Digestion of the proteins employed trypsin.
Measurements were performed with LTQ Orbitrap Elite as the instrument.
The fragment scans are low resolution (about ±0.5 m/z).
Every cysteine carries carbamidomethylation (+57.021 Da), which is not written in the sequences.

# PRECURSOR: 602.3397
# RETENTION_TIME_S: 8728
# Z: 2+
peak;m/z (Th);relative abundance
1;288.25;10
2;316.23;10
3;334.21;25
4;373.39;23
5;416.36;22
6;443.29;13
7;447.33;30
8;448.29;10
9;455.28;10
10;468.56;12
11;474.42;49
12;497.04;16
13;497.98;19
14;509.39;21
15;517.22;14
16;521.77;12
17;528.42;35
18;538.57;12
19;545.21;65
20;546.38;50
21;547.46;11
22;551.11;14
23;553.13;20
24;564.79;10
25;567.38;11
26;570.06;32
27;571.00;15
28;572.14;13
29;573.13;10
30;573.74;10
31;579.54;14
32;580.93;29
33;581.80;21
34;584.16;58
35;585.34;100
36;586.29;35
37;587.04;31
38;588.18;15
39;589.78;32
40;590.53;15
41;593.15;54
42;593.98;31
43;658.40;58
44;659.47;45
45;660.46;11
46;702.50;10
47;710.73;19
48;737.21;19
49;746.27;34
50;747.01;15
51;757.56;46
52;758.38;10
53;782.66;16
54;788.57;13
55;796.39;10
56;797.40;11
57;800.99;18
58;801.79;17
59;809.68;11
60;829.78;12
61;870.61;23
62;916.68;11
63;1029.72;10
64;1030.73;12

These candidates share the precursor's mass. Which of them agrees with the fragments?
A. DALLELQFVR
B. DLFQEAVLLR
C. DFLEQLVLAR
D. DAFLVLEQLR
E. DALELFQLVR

D = DAFLVLEQLR.

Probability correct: 0.99
Peaks accounted for: 545.21 -> y9 2+ or y4, 658.40 -> y5, 593.15 -> precursor-H2O 2+, 757.56 -> y6, 447.33 -> b4, 334.21 -> b3, 870.61 -> y7, 416.36 -> y3, 509.39 -> y8 2+, 788.57 -> b7, 916.68 -> b8, 288.25 -> y2, 448.29 -> b4 M+1, 316.23 -> b3-H2O, 758.38 -> y6 M+1, 1029.72 -> b9